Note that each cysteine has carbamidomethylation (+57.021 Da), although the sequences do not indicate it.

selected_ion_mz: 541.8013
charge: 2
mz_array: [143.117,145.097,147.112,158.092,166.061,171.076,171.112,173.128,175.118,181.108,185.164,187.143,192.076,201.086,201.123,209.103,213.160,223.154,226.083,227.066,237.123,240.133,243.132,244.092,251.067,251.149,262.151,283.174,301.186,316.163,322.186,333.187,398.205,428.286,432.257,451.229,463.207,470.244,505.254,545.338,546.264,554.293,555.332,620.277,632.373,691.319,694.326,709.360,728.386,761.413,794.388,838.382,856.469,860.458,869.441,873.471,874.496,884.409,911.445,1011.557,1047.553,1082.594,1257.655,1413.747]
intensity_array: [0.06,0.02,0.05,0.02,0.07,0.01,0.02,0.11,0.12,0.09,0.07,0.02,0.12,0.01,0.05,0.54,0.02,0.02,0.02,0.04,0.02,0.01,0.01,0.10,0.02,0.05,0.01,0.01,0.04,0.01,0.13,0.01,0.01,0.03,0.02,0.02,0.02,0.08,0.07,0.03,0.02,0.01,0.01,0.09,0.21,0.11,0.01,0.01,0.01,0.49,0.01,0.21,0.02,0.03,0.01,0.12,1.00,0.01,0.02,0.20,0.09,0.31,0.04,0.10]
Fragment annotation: y1 +R (175.118), y2 +S (262.151), y3 +A (333.187), y4 +V (432.257), y5 +L (545.338), y6 +S (632.373), y7 +E (761.413), y8 +L (874.496), y9 +H (1011.557), b2 +AH (209.103), b3 +L (322.186), b4 +E (451.229), y1-NH3 (158.092), y3-NH3 (316.163), a2 (181.108), parent (1082.594), int(VA-CO) (143.117), int(VA) (171.112), int(SL-CO) (173.128), int(LV-CO) (185.164), int(SL) (201.123), int(LV) (213.160), int(HL-CO) (223.154), int(LE) (243.132), int(HL) (251.149)
Best match: AHLESLVASR - very high
Modifications: none; Chemical formula: C46H79N15O15; Calculated mass: 1081.5880 Da; Error: +0.0 ppm; Share of listed intensity explained: 68%; Bond coverage: 9 of 9; Protein: Tensin-1 (TNS1, Q9HBL0); Protein positions: 795-804; Species: Homo sapiens; Order taken from the database: none

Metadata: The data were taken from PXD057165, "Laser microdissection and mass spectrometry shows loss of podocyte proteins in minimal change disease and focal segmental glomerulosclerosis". The sample under study is from Homo sapiens. Experimental condition: material: kidney glomeruli (laser-microdissected, FFPE biopsy); clinical group: membranous nephropathy. The sample was digested using trypsin. Measurements were performed with Q Exactive as the instrument.